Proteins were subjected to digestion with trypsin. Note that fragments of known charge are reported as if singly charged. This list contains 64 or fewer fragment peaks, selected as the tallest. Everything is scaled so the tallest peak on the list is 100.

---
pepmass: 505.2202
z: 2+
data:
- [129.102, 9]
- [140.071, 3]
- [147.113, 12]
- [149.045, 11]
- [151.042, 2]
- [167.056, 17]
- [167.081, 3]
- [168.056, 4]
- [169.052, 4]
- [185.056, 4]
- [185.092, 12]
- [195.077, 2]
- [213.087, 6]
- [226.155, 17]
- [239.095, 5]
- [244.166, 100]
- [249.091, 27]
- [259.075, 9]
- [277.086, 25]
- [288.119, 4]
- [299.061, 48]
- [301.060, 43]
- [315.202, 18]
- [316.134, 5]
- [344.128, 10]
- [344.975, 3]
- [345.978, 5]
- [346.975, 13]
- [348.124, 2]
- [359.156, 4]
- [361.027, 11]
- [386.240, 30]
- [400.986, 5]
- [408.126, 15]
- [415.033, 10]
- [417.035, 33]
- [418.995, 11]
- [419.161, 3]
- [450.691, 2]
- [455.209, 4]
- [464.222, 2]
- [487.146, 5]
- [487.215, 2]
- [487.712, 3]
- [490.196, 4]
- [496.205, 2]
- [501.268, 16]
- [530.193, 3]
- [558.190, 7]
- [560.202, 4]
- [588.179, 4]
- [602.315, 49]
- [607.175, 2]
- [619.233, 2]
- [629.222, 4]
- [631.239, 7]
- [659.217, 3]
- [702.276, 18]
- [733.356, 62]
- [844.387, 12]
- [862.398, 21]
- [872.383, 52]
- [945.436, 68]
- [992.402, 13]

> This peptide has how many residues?
9 amino acid residues.

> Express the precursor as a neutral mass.
It comes to 1008.426 Da, via (m/z − 1.00728) × 2.

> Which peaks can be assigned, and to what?
y1 (147.113), y2 (244.166), y3 (315.202), y4 (386.240), y5 (501.268), y6 (602.315), y7 (733.356), y8 (862.398), b2 (277.086), b3 (408.126), y1-H2O (129.102), y2-H2O (226.155), y8-H2O (844.387), b2-CH4SO (213.087), b2-H2O (259.075), b3-CH4SO (344.128), b5-CH4SO (560.202), b6-CH4SO (631.239), b7-CH4SO (702.276), a2 (249.091), internal TDA (288.119), internal MTD (348.124), internal TDAA (359.156), internal MTDA (419.161)

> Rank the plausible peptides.
M[Oxidation]EMTDAAPK 0.99

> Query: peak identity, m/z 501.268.
m/z 501.268, ion y5, the last 5 residues (DAAPK), charge 1+.

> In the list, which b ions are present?
b2 and b3.